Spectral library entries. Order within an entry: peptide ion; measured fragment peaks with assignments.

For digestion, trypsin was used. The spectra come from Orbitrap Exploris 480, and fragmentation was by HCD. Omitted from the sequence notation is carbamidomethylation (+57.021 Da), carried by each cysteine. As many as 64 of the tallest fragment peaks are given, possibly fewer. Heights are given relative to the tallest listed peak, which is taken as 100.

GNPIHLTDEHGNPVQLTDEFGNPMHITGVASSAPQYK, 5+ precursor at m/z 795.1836
535.286 ... 100 <y4>
805.388 ... 98 <b15++>
643.299 ... 76 <b12++>
741.359 ... 74 <b14++>
120.081 ... 70 <F immonium>
780.387 ... 60 <y7>
851.424 ... 49 <y8>
693.356 ... 39 <y6>
861.930 ... 38 <b16++>
1034.489 ... 36 <b19++>
879.435 ... 35 <y17++>
606.327 ... 27 <y5>
1108.558 ... 26 <y11>
110.071 ... 26 <H immonium>
691.825 ... 25 <b13++>
952.968 ... 25 <y18++>
969.968 ... 24 <b18++>
1075.003 ... 24 <y20++>
727.362 ... 21
226.118 ... 21 <internal PQ>
1285.588 ... 20 <b12>
310.176 ... 18 <y2>
1008.140 ... 17 <b28+++>
1007.514 ... 16 <y10>
245.076 ... 16 <internal DE>
1017.487 ... 15 <y19++>
269.124 ... 15 <b3>
848.428 ... 15 <b8>
325.186 ... 14 <internal NPI>
172.071 ... 14 <b2>
1125.533 ... 14 <y21++>
217.082 ... 14 <internal TD>
1221.646 ... 13 <y12>
519.266 ... 11 <b5>
557.766 ... 11 <b10++>
912.454 ... 11 <b17++>
485.243 ... 11
719.856 ... 11
749.874 ... 10
354.213 ... 10 <a4>
159.076 ... 10 <internal TG>
797.378 ... 9
1358.703 ... 9 <y13>
1041.502 ... 9
850.924 ... 9 <y16++>
129.102 ... 9 <y1-H2O>
1002.135 ... 9
903.448 ... 9 <b17-H2O++>
608.637 ... 9 <b17+++>
680.357 ... 9 <y13++ M+1>
641.832 ... 9
346.123 ... 8 <internal TDE>
955.448 ... 8 <b26+++>
389.181 ... 8 <internal PQY>
1193.557 ... 8 <b22++>
632.352 ... 8 <b6>
127.050 ... 8
679.855 ... 7 <y13++>
917.757 ... 7 <b25+++>
169.133 ... 7
1114.523 ... 7 <b10>
637.311 ... 7 <internal PMHITG>
228.097 ... 7
382.209 ... 7 <b4>
Confidence: 99%

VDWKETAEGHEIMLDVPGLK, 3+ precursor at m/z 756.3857
414.270 ... 100 <y4>
159.091 ... 90 <W immonium>
129.102 ... 48 <y1-H2O>
110.071 ... 42 <H immonium>
872.489 ... 39 <y8>
641.787 ... 36 <b11++>
869.936 ... 35 <y16++>
513.338 ... 33 <y5>
985.573 ... 32 <y9>
877.904 ... 25 <b15++>
933.983 ... 24 <y17++>
1114.616 ... 23 <y10>
147.112 ... 23 <y1>
741.449 ... 19 <y7>
577.266 ... 19 <b10++>
298.154 ... 18
805.415 ... 17 <y15++>
563.268 ... 17
698.329 ... 15 <b12++>
315.181 ... 15 <internal WK>
155.081 ... 15 <internal PG>
860.930 ... 15 <y16-H2O++>
685.018 ... 15 <y18+++>
628.366 ... 12 <y6>
130.086 ... 12 <y1-NH3>
534.740 ... 12
215.102 ... 11 <b2>
171.112 ... 11 <internal GL>
1016.465 ... 11 <b9>
627.789 ... 11
268.165 ... 10 <internal PGL>
1172.579 ... 10
1243.618 ... 10
187.107 ... 9 <a2>
1226.533 ... 9
625.255 ... 9
1027.022 ... 9 <y18++>
770.857 ... 8
304.132 ... 8
260.196 ... 8 <y2>
763.849 ... 8 <b13++>
723.361 ... 8 <y19+++>
658.319 ... 8 <b5>
401.181 ... 8 <b3>
626.340 ... 7 <y11++>
317.217 ... 7 <y3>
143.118 ... 7 <internal GL-CO>
754.294 ... 7
170.060 ... 6
654.852 ... 6 <y12++>
270.160 ... 6
169.097 ... 6
1101.542 ... 6
1325.596 ... 6
360.157 ... 6 <internal MLD>
195.087 ... 6 <internal GH>
592.250 ... 5
867.378 ... 5
470.219 ... 5
167.092 ... 5 <internal GH-CO>
869.395 ... 5 <b15-NH3++>
456.221 ... 5
324.129 ... 5 <internal EGH>
591.282 ... 5
Confidence: 99%

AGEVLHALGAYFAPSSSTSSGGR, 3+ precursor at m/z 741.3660
922.423 ... 100 <y10>
120.081 ... 75 <F immonium>
461.715 ... 53 <y10++>
136.076 ... 43 <Y immonium>
1082.564 ... 41 <b11>
919.500 ... 39 <b10>
738.338 ... 30 <y8>
825.369 ... 29 <y9>
1300.669 ... 14 <b13>
993.460 ... 14 <y11>
651.306 ... 14 <y7>
678.357 ... 13 <b7>
1229.632 ... 12 <b12>
791.442 ... 12 <b8>
848.463 ... 12 <b9>
185.092 ... 9 <internal PS>
157.097 ... 9 <internal PS-CO>
904.412 ... 8 <y10-H2O>
607.320 ... 8 <b6>
564.273 ... 8 <y6>
713.446 ... 6
497.234 ... 6 <y11++>
527.788 ... 6
1054.568 ... 5 <a11>
463.226 ... 5 <y5>
905.402 ... 5 <y10-NH3>
110.071 ... 5 <H immonium>
1141.535 ... 4 <y12 M+1>
283.144 ... 4 <internal YF-CO>
1140.529 ... 4 <y12>
443.704 ... 4
1042.472 ... 4
460.253 ... 4 <b10++>
710.361 ... 4
254.114 ... 4
452.710 ... 3 <y10-H2O++>
1201.634 ... 3 <a12>
835.352 ... 3
891.505 ... 3 <a10>
175.119 ... 3 <y1>
167.082 ... 3 <internal PS-H2O>
342.156 ... 3
446.256 ... 3
541.785 ... 3 <b11++>
807.354 ... 2 <y9-H2O>
258.109 ... 2 <b3>
311.139 ... 2 <internal YF>
376.195 ... 2 <y4>
650.365 ... 2 <a7>
191.118 ... 2
382.177 ... 2 <internal AYF>
129.102 ... 2
351.662 ... 2
831.415 ... 2
579.324 ... 2 <a6>
1272.672 ... 2 <a13>
129.066 ... 2 <b2>
945.514 ... 2
1011.530 ... 2
226.119 ... 2
120.287 ... 2
346.184 ... 2
187.072 ... 1 <internal GE>
169.098 ... 1 <internal AP>
Confidence: 99%

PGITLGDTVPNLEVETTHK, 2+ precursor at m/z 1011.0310
1167.598 ... 100 <y10>
1539.763 ... 39 <y14>
155.081 ... 26 <b2>
654.345 ... 23 <b7>
351.202 ... 22 <b4-H2O>
268.165 ... 21 <b3>
369.213 ... 21 <b4>
1367.715 ... 17 <y12>
854.461 ... 17 <b9>
836.450 ... 17 <b9-H2O>
464.286 ... 14 <b5-H2O>
737.382 ... 12 <b8-H2O>
1266.667 ... 12 <y11>
482.297 ... 12 <b5>
1652.847 ... 12 <y15>
454.301 ... 10 <a5>
755.393 ... 10 <b8>
1482.741 ... 10 <y13>
284.172 ... 9 <y2>
615.309 ... 9 <y5>
486.266 ... 9 <y4>
1149.589 ... 9 <y10-H2O>
714.377 ... 8 <y6>
1753.894 ... 8 <y16>
240.170 ... 8 <a3>
110.071 ... 8 <H immonium>
1002.024 ... 7 <precursor-H2O++>
843.420 ... 6 <y7>
569.292 ... 6
325.187 ... 5 <internal PNL>
826.468 ... 4 <a9>
385.218 ... 4 <y3>
539.319 ... 4 <b6>
1521.755 ... 4 <y14-H2O>
636.335 ... 4 <b7-H2O>
129.735 ... 4
608.341 ... 4
1039.505 ... 4
956.504 ... 4 <y8>
266.162 ... 3 <y2-H2O>
1021.493 ... 3
587.302 ... 3
387.187 ... 3 <internal TLGD>
341.218 ... 3 <a4>
215.139 ... 3 <internal IT>
521.308 ... 3 <b6-H2O>
436.291 ... 3
511.324 ... 3 <a6>
993.508 ... 3
1070.548 ... 3 <y9>
454.232 ... 3 <internal PNLE>
810.435 ... 2
187.144 ... 2 <internal IT-CO>
172.108 ... 2
818.438 ... 2
682.336 ... 2 <internal PNLEVE>
553.298 ... 2 <internal PNLEV>
1307.688 ... 2 <b13>
808.457 ... 2
719.372 ... 2
272.160 ... 2 <internal GIT>
297.192 ... 2
946.980 ... 2
112.394 ... 2
Confidence: 99%

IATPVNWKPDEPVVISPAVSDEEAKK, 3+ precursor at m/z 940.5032
1073.546 ... 100 <y10>
1160.577 ... 57 <y11>
537.277 ... 42 <y10++>
1273.664 ... 36 <y12>
185.128 ... 26 <b2>
806.389 ... 21 <y7>
286.176 ... 18 <b3>
580.792 ... 18 <y11++>
765.411 ... 17 <b14-NH3++>
226.118 ... 14
1372.727 ... 13 <y13>
976.495 ... 12 <y9>
905.454 ... 12 <y8>
631.332 ... 11
197.128 ... 10 <internal PV>
1178.227 ... 10
927.438 ... 9
1267.657 ... 9 <y23++>
169.133 ... 9 <internal PV-CO>
129.102 ... 9 <y1-H2O>
666.344 ... 9
342.129 ... 9 <internal PDE>
296.196 ... 9 <internal PVV>
625.347 ... 9 <internal PVNWK>
724.883 ... 9 <b13++ M+1>
724.385 ... 8 <b13++>
1251.636 ... 8 <b11>
674.848 ... 8 <b12++>
311.171 ... 8 <internal PVN>
782.418 ... 8 <b7>
115.086 ... 8
157.133 ... 8 <a2>
1261.655 ... 8
1546.836 ... 8 <b14>
458.297 ... 8
715.877 ... 8 <b13-H2O++ M+1>
169.097 ... 7 <internal PA>
966.461 ... 7
110.071 ... 7
618.326 ... 7
774.417 ... 7
532.263 ... 7
1447.754 ... 7 <b13>
147.113 ... 7 <y1>
604.332 ... 7 <y5>
632.323 ... 6
637.325 ... 6
764.912 ... 6 <b14-H2O++>
715.378 ... 6 <b13-H2O++>
1088.565 ... 5
682.357 ... 5
681.859 ... 5
173.092 ... 5 <internal AT>
256.129 ... 5 <internal SPA>
133.043 ... 5
470.224 ... 5 <internal KPDE>
799.346 ... 5
1170.096 ... 5
1910.968 ... 5
1087.565 ... 5
731.389 ... 5
1020.043 ... 5
582.788 ... 4
198.123 ... 4
Confidence: 99%

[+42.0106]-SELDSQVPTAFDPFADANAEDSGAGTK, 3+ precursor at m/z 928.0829
1450.638 ... 100 <y15>
532.240 ... 79 <internal PTAFD>
200.139 ... 79 <internal QV-CO>
241.081 ... 69 <b2-H2O>
228.134 ... 64 <internal QV>
487.203 ... 62 <b4>
120.081 ... 62 <F immonium>
801.358 ... 53 <b7>
372.176 ... 52 <b3>
136.076 ... 46
949.423 ... 43 <y10>
574.235 ... 39 <b5>
1206.522 ... 37 <y13>
1135.486 ... 36 <y12>
129.102 ... 35 <y1-H2O>
991.942 ... 34 <y20++ M+1>
259.092 ... 33 <b2>
1020.459 ... 33 <y11>
1096.607 ... 32
684.287 ... 29 <b6-H2O>
520.276 ... 28 <y6>
1565.654 ... 27
1516.788 ... 25
635.300 ... 23 <y7>
1515.799 ... 23
2445.252 ... 23
216.098 ... 23 <internal SQ>
217.135 ... 22
1197.655 ... 22
764.342 ... 22 <y8>
835.379 ... 21 <y9>
991.440 ... 21 <y20++>
130.049 ... 21 <b1>
2444.811 ... 21
894.708 ... 21
147.112 ... 20 <y1>
270.144 ... 19 <internal PTA>
360.156 ... 19 <internal FDP>
1036.999 ... 19
171.113 ... 18
341.260 ... 18
793.673 ... 17
992.461 ... 17
115.087 ... 17
932.171 ... 16
498.233 ... 16
246.523 ... 16
2426.040 ... 16
1218.566 ... 15
167.603 ... 15
915.518 ... 15
122.936 ... 15
133.519 ... 15
921.493 ... 15
126.298 ... 14
551.394 ... 14
Confidence: 99%